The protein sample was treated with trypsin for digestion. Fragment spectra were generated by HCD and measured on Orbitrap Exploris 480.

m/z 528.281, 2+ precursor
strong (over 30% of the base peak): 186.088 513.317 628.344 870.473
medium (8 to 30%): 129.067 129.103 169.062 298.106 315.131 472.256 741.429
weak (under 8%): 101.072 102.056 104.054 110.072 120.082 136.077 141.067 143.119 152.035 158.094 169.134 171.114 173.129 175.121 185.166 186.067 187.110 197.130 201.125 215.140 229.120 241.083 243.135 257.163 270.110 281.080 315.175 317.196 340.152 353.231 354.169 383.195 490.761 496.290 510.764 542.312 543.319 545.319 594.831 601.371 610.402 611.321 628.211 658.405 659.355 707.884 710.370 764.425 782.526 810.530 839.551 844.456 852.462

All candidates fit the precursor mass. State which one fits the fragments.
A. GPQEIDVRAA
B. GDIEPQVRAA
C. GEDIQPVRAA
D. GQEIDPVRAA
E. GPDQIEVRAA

D

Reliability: 99%
Explained peaks:
513.317 → y5
186.088 → b2
628.344 → y6
870.473 → y8
741.429 → y7
315.131 → b3
169.062 → b2-17
298.106 → b3-17
215.140 → internal EI-28
201.125 → internal ID-28
257.163 → y5^2
197.130 → internal PV
852.462 → y8-18
317.196 → y3
102.056 → immonium E
229.120 → internal ID
101.072 → immonium Q
158.094 → a2
496.290 → y5-17
353.231 → internal PVR
243.135 → internal EI
611.321 → y6-17
169.134 → internal PV-28
490.761 → y9-18^2